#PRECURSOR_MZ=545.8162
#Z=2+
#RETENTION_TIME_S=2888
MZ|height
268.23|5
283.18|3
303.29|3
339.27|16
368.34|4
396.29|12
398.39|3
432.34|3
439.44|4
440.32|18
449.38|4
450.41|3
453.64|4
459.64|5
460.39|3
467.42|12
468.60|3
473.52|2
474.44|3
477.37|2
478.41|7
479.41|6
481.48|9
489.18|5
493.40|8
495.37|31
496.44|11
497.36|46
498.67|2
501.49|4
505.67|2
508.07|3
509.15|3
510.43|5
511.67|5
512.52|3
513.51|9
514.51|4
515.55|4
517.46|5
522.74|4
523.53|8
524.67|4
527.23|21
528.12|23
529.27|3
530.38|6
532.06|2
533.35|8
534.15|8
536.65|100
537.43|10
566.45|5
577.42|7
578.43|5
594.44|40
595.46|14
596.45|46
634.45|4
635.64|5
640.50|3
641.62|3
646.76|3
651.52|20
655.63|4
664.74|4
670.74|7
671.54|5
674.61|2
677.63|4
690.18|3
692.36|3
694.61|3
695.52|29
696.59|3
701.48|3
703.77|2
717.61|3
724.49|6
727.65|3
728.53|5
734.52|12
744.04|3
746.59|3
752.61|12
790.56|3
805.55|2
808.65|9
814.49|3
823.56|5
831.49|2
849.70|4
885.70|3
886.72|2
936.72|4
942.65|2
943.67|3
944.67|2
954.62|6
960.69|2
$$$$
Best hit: GPQIVVGTPGR[+10.0083] [99%]
Mods: a heavy SILAC label on R11
Formula: C41[13C]6H81N11[15N]4O14
Error: +0.8 ppm
Share of listed intensity explained: 56%
Backbone bonds with an ion: 7 of 10
Identified fragments: 536.65 -> precursor-H2O++, 497.36 -> y(5)+, 596.45 -> y(6)+, 594.44 -> b(6)+, 495.37 -> b(5)+, 695.52 -> y(7)+, 651.52 -> b(7)+, 440.32 -> y(4)+, 339.27 -> y(3)+, 595.46 -> b(6)+ isotope, 396.29 -> b(4)+, 467.42 -> a(5)+, 734.52 -> b(8)-H2O+, 752.61 -> b(8)+, 496.44 -> b(5)+ isotope, 808.65 -> y(8)+, 577.42 -> b(6)-NH3+, 634.45 -> b(7)-NH3+, 368.34 -> a(4)+, 936.72 -> y(9)+, 790.56 -> y(8)-H2O+, 283.18 -> b(3)+, 696.59 -> y(7)+ isotope, 477.37 -> b(5)-H2O+

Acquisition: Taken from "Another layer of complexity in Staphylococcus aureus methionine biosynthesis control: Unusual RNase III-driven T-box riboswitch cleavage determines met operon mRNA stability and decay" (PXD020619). Species sampled: Staphylococcus aureus subsp. aureus str. Newman. Protein digestion was performed with trypsin. Peptides were fragmented with CID. Fragment m/z values are accurate only to about 0.5.